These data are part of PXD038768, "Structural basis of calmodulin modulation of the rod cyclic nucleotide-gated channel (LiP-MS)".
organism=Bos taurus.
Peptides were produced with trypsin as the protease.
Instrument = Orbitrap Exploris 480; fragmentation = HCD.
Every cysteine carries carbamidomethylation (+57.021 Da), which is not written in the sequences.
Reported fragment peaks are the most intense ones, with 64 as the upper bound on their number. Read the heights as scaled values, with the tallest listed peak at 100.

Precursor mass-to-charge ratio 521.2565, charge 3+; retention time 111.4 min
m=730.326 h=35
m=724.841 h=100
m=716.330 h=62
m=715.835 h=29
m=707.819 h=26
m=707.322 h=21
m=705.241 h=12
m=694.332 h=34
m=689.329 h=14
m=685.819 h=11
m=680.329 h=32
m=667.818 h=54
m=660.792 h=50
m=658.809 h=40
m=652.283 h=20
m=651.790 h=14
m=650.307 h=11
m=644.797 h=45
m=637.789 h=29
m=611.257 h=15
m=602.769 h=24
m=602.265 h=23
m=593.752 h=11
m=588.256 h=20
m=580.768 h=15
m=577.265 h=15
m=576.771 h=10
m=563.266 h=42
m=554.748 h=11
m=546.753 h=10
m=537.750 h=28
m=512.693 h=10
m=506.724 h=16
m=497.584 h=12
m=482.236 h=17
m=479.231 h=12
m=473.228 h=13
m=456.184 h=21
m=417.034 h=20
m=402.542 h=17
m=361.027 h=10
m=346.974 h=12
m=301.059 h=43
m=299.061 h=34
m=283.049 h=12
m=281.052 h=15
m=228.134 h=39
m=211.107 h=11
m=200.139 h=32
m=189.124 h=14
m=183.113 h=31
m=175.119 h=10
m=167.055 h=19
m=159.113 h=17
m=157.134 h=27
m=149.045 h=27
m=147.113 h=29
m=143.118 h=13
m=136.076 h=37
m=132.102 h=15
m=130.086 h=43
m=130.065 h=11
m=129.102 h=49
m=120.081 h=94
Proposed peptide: no peptide assigned
Observed mass: 1560.748 Da